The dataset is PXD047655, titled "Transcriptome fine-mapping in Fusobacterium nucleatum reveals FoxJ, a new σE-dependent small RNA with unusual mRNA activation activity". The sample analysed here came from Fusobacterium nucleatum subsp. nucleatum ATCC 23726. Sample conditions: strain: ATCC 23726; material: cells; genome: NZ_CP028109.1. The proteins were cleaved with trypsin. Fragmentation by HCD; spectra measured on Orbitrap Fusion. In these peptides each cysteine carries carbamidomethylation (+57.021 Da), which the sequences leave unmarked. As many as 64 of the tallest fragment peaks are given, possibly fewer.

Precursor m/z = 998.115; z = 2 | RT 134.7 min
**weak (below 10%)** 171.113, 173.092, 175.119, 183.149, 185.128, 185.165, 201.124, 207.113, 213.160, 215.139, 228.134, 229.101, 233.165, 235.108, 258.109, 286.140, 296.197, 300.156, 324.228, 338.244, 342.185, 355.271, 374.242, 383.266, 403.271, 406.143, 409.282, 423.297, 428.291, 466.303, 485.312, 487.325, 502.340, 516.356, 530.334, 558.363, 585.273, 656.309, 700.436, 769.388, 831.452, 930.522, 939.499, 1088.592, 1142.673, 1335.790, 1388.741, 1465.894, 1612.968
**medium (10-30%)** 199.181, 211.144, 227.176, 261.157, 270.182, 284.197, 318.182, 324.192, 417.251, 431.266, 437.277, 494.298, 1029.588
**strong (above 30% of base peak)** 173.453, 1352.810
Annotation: y1 +R = 175.119 | y7 = 831.452 | y8 +V = 930.522 | y9 +V = 1029.588 | y10 +I = 1142.673 | y12 +PL = 1352.810 | y13 +I = 1465.894 | y14 +F = 1612.968 | b2 +VL = 213.160 | b3 +G = 270.182 | b4 +L = 383.266 | b5 +F = 530.334 | y12-NH3 = 1335.790 | a2 = 185.165 | a4 = 355.271 | a5 = 502.340 | int LGL = 284.197 | int GLF = 318.182 | int IPL = 324.228 | int LFI = 374.242 | int PLIV = 423.297 | int LGLF = 431.266
Hits:
1. VLGLFIPLIVVNCIVLGR (0.80)
2. VLGIFIPLIVVNCIVLGR (0.20)
These differ only by I and L, which have the same mass.
Neutral mass: 1994.215 Da